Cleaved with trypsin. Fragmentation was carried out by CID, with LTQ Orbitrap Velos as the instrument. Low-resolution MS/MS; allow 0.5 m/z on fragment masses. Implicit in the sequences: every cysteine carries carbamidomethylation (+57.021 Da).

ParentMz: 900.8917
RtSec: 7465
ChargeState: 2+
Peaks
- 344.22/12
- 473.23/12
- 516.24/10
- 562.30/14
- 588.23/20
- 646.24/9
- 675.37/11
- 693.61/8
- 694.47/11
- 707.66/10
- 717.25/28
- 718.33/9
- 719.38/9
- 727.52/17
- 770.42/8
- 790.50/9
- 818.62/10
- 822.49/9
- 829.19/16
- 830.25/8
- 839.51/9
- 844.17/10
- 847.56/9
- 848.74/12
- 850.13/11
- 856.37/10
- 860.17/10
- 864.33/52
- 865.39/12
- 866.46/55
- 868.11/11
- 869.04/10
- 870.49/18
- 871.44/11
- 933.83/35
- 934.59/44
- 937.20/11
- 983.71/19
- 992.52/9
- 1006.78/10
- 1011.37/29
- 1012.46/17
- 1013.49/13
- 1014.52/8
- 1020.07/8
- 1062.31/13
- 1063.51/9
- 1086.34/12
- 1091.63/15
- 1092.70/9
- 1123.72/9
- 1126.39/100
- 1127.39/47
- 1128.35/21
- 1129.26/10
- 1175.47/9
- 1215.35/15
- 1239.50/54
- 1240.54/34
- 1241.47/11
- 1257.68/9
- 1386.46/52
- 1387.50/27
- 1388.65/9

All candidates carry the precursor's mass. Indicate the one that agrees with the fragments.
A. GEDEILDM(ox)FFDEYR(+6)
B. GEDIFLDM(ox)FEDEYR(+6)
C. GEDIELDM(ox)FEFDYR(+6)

Candidate B. Match counts for b and y ions: 4 for A, 14 for B and 4 for C.

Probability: 99%
Ion assignments:
y2 344.22
y3 473.23
b5 562.30
y4 588.23
b6 675.37
y5 717.25
y5 M+1 718.33
y6 864.33
y6 M+1 865.39
y7 1011.37
y7 M+1 1012.46
y8 1126.39
y8 M+1 1127.39
y9 1239.50
y9 M+1 1240.54
y10 1386.46
y10 M+1 1387.50